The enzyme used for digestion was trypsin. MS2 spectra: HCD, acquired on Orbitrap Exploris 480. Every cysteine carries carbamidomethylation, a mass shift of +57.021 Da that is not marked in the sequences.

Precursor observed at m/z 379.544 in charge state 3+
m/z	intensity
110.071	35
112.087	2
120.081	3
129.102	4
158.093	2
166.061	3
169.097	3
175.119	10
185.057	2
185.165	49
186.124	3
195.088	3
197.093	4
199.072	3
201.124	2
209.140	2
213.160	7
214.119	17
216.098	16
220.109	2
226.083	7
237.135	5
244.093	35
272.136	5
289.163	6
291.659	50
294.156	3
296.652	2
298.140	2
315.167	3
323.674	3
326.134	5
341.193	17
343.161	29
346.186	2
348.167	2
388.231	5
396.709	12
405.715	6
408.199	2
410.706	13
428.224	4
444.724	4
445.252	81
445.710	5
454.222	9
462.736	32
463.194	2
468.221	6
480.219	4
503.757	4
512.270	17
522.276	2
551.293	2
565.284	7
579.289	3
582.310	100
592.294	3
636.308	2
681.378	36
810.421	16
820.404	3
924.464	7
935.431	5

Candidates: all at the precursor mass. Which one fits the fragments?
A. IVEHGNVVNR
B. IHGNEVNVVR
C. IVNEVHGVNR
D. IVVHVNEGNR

C - IVNEVHGVNR.

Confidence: 99%
What each peak is: 175.119: y1, 289.163: y2, 388.231: y3, 445.252: y4, 582.310: y5, 291.659: y5++, 681.378: y6, 341.193: y6++, 810.421: y7, 405.715: y7++, 924.464: y8, 462.736: y8++, 512.270: y9++, 213.160: b2, 158.093: y1-NH3, 272.136: y2-NH3, 428.224: y4-NH3, 565.284: y5-NH3, 396.709: y7-H2O++, 454.222: y8-NH3++, 503.757: y9-NH3++, 185.165: a2, 186.124: int(VN-CO), 195.088: int(HG), 209.140: int(VH-CO), 214.119: int(VN), 216.098: int(NE-CO), 226.083: int(NE-H2O), 237.135: int(VH), 244.093: int(NE), 294.156: int(VHG), 343.161: int(VNE), 408.199: int(HGVN), 480.219: int(NEVH), 110.071: imm. H, 112.087: imm. R-NH3